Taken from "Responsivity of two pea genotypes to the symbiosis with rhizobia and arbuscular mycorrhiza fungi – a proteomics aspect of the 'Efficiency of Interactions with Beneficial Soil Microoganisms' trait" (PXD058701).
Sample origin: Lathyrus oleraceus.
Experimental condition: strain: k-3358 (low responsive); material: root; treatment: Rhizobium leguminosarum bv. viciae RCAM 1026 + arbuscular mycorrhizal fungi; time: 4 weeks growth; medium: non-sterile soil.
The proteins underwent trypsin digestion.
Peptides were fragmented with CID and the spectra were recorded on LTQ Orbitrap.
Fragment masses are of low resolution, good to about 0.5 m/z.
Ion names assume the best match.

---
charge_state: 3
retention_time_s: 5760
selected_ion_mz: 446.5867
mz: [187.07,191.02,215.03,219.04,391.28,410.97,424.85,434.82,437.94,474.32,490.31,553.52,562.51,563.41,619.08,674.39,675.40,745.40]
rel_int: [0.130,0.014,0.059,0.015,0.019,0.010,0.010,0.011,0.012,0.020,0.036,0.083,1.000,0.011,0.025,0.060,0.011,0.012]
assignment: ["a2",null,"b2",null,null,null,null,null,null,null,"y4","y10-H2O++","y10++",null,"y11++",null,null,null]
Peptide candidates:
1. TIAKGETFVFPK (confidence 0.90)
Mods: none
Monoisotopic mass: 1336.7391 Da
Observed mass: 1336.738 Da
Order taken from the database: A3-F8, V9-K12